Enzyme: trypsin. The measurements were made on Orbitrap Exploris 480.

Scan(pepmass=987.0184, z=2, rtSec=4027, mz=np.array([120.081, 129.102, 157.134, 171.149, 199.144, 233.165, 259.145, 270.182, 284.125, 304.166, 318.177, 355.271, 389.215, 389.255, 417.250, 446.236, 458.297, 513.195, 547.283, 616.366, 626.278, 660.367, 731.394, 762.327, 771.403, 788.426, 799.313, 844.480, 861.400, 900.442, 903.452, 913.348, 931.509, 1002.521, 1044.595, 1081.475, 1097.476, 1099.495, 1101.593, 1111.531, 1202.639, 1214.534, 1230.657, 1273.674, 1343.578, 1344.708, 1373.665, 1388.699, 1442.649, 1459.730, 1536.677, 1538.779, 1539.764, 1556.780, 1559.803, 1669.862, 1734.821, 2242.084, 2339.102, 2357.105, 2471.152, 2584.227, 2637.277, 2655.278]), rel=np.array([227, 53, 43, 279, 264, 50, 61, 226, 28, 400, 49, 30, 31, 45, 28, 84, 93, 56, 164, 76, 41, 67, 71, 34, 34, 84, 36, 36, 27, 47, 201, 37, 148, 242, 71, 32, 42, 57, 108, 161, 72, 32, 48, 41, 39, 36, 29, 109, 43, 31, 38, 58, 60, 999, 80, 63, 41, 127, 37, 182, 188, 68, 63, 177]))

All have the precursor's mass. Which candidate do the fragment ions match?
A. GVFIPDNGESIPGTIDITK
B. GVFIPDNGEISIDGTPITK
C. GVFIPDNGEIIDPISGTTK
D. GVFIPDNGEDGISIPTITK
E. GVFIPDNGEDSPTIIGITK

B, which is GVFIPDNGEISIDGTPITK. For the b and y ions, the match counts are 9 for A, 13 for B, 9 for C, 8 for D and 8 for E.

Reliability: confident, 99%
Annotated peaks:
120.081  imm(F)
129.102  a2
304.166  b3
389.255  a4
417.250  b4
458.297  y4
513.195  PDNGE internal
616.366  y6
626.278  PDNGEI internal
731.394  y7
844.480  y8
931.509  y9
1044.595  y10
1230.657  y12
1344.708  y13
1459.730  y14
1538.779  y15-18
1539.764  y15-17
1556.780  y15
1669.862  y16